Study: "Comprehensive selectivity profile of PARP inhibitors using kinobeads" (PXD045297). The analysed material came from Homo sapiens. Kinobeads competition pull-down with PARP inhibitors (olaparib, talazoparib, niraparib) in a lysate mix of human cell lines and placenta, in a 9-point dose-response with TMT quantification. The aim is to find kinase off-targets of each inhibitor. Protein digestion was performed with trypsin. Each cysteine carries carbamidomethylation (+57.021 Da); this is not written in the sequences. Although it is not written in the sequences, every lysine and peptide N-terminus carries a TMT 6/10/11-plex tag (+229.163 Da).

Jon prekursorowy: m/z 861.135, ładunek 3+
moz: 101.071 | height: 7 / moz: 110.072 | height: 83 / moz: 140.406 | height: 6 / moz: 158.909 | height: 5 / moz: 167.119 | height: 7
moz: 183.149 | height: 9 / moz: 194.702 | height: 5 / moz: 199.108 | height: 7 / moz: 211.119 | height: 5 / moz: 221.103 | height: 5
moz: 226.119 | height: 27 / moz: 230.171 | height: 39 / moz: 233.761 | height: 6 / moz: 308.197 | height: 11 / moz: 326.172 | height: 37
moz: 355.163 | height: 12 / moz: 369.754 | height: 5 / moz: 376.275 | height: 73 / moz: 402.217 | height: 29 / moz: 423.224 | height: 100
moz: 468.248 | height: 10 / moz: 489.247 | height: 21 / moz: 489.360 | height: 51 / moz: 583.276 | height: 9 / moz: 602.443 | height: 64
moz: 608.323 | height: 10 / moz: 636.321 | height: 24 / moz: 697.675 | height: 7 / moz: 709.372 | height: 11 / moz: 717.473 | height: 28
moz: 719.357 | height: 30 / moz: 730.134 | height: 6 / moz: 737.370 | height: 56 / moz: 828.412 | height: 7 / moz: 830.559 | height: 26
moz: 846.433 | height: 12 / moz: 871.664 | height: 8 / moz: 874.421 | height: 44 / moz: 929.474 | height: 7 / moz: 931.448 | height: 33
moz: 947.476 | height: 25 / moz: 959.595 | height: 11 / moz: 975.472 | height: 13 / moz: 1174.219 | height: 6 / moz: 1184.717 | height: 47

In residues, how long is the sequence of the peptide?
19 amino acid residues.

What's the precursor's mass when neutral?
Mass (neutral) 2580.383 Da, computed as (m/z − 1.00728) × 3.

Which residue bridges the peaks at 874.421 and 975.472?
Here the gap is 101.051, a match for threonine (T) with its residue mass of 101.048.

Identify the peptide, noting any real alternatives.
{"GDSFTHTPPLDPQELDILK": "99%"}

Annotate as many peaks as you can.
101.071: imm. Q; 110.072: imm. H; 199.108: int TP; 226.119: int PQ; 230.171: whole tag; 308.197: int PPL; 326.172: int PLD; 355.163: int PQE; 376.275: y1+; 402.217: b2+; 423.224: int PPLD; 468.248: int PQEL; 489.247: b3+; 489.360: y2+; 583.276: int PQELD; 602.443: y3+; 608.323: a4+; 636.321: b4+; 709.372: a5+; 717.473: y4+; 719.357: b5-H2O+; 737.370: b5+; 830.559: y5+; 846.433: a6+; 874.421: b6+; 947.476: a7+; 959.595: y6+; 975.472: b7+; 1184.717: y8+